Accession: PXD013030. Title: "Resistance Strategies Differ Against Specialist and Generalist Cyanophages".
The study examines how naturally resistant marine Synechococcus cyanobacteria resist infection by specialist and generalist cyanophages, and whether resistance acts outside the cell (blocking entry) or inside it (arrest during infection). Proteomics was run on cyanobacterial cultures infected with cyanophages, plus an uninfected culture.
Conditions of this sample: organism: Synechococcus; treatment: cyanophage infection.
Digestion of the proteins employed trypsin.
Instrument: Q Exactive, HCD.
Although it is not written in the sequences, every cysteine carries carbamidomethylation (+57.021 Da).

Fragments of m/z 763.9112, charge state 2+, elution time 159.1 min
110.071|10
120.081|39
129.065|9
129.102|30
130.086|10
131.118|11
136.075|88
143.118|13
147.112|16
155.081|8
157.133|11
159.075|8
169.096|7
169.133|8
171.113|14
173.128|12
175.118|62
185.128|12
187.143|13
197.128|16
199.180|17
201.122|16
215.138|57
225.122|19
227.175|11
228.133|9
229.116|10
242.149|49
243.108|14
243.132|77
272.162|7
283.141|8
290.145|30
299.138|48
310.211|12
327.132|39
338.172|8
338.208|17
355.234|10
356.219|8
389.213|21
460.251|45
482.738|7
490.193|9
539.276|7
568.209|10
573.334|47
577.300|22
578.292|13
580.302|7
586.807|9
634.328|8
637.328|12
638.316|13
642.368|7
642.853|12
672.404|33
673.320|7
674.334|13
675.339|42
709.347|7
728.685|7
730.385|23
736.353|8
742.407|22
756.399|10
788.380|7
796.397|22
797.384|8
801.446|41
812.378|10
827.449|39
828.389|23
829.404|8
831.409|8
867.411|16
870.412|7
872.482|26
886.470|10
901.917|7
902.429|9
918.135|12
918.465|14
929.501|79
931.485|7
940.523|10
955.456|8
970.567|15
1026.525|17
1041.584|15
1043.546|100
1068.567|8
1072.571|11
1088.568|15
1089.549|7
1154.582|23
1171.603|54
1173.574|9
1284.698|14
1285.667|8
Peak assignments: y1 (175.12); y2 (290.15); y3 (389.21); y4 (460.25); y5 (573.33); y6 (672.40); y7 (801.45); y8 (872.48); y9 (929.50); y10 (1043.55); y11 (1171.60); y12 (1284.70); y12++ (642.85); b2 (243.13); b3 (356.22); y10-NH3 (1026.53); y11-NH3 (1154.58); y11-H2O++ (577.30); y12-NH3++ (634.33); b2-H2O (225.12); b3-H2O (338.21); b5-H2O (580.30); b6-H2O (637.33); b6-NH3 (638.32); b7-NH3 (709.35); a2 (215.14); internal GA (129.07); internal AV-CO (143.12); internal LA-CO (157.13); internal AV (171.11); internal LA (185.13); internal LL-CO (199.18); internal EV-CO (201.12); internal LL (227.18); internal EV (229.12); internal LQ (242.15); internal QN (243.11); internal LLQ (355.23)
Peptide call: ELLQNGAEVLAVDR (near certain)
Monoisotopic mass: 1525.8100 Da
Mass error: -1.4 ppm
Share of listed intensity explained: 53%
Backbone bonds with an ion: 12 of 13
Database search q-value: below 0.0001
Precursor neutral mass: 1525.808 Da
Order not shown by the fragments: E1-L2